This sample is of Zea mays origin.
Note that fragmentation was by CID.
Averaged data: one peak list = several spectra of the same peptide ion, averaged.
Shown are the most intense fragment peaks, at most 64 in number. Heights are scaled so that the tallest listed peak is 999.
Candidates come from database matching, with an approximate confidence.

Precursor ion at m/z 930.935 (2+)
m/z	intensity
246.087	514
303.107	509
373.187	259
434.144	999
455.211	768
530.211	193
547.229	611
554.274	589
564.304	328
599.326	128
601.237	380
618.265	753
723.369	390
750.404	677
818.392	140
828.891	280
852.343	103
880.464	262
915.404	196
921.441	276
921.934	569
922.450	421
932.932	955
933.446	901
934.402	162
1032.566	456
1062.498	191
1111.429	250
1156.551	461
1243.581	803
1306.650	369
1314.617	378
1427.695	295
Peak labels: 246.087 b2, 303.107 b3, 373.187 GMLA internal, 434.144 b4, 530.211 b5-NH3, 547.229 b5, 564.304 y4, 601.237 b6-NH3, 618.265 b6, 750.404 y6, 1111.429 b10, 1156.551 y9, 1243.581 y10, 1314.617 y11, 1427.695 y12
Hits:
1) NMGMLASYDQSVELFR (near certain, 99%)
Modifications: none | Stretches of unproven order: N1-M2, Y8-Q10, S11-V12, E13-R16